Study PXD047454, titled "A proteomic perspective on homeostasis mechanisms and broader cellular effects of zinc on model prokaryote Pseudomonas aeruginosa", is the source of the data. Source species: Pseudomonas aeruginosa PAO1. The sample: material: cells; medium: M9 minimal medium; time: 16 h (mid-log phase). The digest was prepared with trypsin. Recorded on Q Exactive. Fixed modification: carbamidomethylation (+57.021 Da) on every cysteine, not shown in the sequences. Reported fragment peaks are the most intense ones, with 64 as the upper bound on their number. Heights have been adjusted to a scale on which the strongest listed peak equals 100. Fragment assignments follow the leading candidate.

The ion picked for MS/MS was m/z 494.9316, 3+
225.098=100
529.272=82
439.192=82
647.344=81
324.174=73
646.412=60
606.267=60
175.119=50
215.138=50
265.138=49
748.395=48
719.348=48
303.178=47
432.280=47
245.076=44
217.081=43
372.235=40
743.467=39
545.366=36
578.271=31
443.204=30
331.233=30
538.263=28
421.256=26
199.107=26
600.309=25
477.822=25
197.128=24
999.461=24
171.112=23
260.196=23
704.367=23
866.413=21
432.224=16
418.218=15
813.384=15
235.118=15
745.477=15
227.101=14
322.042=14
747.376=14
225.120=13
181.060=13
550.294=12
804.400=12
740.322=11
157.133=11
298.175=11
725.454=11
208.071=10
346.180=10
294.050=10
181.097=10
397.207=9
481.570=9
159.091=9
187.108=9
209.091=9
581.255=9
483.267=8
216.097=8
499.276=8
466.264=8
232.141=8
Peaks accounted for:
  260.196 y2
  331.233 y3
  432.280 y4
  545.366 y5
  646.412 y6
  743.467 y7
  372.235 y7^2
  225.098 b2
  439.192 b4
  538.263 b5
  740.322 b7
  725.454 y7-18
First choice: SHVDVSDPTLTALK
Chance of being right: 99%
Modifications: none; Formula: C64H107N17O23; Theoretical neutral mass: 1481.7726 Da; Error: +0.3 ppm; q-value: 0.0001; Protein match: Cytosine deaminase (codA, Q9I680); Measured neutral mass: 1481.773 Da; Residues whose order the peaks leave open: S1-H2, V3-D4, S6-D7, L13-K14